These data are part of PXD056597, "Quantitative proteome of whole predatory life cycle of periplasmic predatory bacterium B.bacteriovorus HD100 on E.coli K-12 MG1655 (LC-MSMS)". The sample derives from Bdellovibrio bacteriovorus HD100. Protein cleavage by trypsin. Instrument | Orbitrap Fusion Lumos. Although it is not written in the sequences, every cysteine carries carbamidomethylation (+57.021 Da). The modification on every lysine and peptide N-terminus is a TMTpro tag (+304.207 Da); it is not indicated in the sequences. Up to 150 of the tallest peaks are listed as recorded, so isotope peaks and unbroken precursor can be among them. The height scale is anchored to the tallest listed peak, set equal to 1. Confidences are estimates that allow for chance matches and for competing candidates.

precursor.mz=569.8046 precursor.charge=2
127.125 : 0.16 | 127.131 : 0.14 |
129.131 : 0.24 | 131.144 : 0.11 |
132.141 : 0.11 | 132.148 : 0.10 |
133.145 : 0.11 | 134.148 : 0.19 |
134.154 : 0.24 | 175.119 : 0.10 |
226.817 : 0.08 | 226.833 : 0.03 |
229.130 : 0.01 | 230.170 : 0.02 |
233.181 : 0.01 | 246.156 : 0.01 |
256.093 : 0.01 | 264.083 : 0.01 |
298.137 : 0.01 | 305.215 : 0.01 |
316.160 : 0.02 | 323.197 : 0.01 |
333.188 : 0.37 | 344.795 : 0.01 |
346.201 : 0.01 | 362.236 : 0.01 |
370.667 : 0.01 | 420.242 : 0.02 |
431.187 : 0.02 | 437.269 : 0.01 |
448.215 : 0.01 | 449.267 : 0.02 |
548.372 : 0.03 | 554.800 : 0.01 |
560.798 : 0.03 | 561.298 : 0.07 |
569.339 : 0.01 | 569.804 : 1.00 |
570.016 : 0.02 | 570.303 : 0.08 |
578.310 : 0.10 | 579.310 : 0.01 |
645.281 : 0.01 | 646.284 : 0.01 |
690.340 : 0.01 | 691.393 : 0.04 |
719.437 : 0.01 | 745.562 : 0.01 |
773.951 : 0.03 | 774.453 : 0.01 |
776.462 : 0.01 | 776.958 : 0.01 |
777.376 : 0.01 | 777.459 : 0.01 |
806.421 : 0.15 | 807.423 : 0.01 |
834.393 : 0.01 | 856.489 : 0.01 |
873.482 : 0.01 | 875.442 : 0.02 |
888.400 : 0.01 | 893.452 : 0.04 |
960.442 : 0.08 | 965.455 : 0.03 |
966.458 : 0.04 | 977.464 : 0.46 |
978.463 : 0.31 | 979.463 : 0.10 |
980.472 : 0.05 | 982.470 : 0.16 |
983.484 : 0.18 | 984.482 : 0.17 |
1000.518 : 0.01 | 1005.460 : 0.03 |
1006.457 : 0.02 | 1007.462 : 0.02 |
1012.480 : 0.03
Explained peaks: 127.13: reporter ion, 127.13: reporter ion, 129.13: reporter ion, 131.14: reporter ion, 132.14: reporter ion, 132.15: reporter ion, 133.15: reporter ion, 134.15: reporter ion, 134.15: reporter ion, 175.12: y1, 229.13: y2-NH3, 246.16: y2, 305.22: intact tag, 316.16: y3-NH3, 333.19: y3, 362.24: b1, 431.19: y4-NH3, 448.22: y4, 449.27: b2, 560.80: precursor-H2O++, 561.30: y5, 569.80: precursor++, 570.30: precursor++ iso1, 578.31: b3, 579.31: b3 iso1, 690.34: y6, 691.39: b4, 777.38: y7, 806.42: b5, 807.42: b5 iso1, 875.44: b6-H2O, 893.45: b6
Shortlist:
#1 GSEIDSAR, probability 0.99
Modified residues: only the fixed ones
Calculated monoisotopic mass: 1137.5951 Da
Share of listed intensity explained: 62%
Backbone bonds with an ion: 7 of 7
Source protein: YicC family protein (Bd1567, Q6MMQ8)
Position in protein: 198-205
Species: Bdellovibrio bacteriovorus
Measured neutral mass: 1137.595 Da
Residues whose order the peaks leave open: none